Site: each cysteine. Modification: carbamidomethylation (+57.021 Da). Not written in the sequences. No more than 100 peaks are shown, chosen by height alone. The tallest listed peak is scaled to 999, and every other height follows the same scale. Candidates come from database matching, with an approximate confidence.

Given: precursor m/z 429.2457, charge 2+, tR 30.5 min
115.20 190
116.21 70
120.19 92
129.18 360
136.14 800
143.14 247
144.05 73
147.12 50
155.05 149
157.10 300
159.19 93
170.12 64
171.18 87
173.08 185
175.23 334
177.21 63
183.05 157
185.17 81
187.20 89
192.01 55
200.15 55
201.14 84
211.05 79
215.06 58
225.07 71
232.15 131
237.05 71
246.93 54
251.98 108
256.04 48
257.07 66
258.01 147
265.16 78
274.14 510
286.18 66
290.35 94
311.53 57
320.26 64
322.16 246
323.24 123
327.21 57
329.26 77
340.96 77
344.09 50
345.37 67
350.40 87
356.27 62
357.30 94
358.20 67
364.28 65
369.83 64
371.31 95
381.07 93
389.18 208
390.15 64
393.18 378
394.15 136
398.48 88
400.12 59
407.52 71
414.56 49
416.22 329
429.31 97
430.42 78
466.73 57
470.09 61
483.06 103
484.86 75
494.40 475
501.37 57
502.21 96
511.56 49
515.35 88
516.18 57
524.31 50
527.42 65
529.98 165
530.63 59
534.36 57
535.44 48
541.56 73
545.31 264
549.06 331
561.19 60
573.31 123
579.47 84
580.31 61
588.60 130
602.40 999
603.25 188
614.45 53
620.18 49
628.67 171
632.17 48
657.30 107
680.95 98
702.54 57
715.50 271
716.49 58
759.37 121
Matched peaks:
602.40,y6
175.23,y1
416.22,y4
157.10,y1-H2O
715.50,y7
545.31,y5
143.14,b2
115.20,a2
603.25,y6 13C
232.15,y2
345.37,y3
527.42,y5-H2O
716.49,y7 13C
ID: AALGEAIGR
Estimated probability: 0.99
Bond coverage: 7 of 8
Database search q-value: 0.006
Residues whose order the peaks leave open: none

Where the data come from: The material is from Methylorubrum extorquens PA1. Digestion enzyme: trypsin. Acquired on Orbitrap Fusion with HCD. Fragments were measured at unit resolution, so match them within 0.5 m/z.